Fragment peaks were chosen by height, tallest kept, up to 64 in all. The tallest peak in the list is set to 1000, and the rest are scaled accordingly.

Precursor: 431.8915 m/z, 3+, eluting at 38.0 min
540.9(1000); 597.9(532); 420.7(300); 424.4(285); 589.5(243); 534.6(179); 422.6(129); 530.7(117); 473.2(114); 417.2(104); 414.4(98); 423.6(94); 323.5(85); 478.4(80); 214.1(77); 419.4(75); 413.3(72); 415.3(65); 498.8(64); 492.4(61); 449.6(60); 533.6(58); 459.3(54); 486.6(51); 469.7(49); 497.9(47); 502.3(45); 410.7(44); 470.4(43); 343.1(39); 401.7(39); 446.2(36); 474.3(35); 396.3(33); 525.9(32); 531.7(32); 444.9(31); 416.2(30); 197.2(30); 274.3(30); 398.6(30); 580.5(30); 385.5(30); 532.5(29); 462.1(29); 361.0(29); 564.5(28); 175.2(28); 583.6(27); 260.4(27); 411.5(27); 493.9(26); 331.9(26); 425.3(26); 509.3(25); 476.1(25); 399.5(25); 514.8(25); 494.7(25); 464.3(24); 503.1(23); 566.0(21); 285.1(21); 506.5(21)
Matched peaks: b2 214.1 | y3 446.2 | y8^2 540.9 | y9^2 597.9
Putative IDs:
#1 VNYDKNNWLK (prob. 98%)
Mods: none | Intensity explained: 32% | Backbone bonds with an ion: 3 of 9 | Residues the ladder does not order: Y3-N7, W8-K10

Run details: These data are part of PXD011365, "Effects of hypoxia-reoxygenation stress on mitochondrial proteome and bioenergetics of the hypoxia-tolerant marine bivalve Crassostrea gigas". The sample originates from Magallana gigas. The sample: material: gill mitochondria. Protein digestion was performed with trypsin. Which fragmentation method? CID. MS2 resolution: low (0.5 m/z tolerance).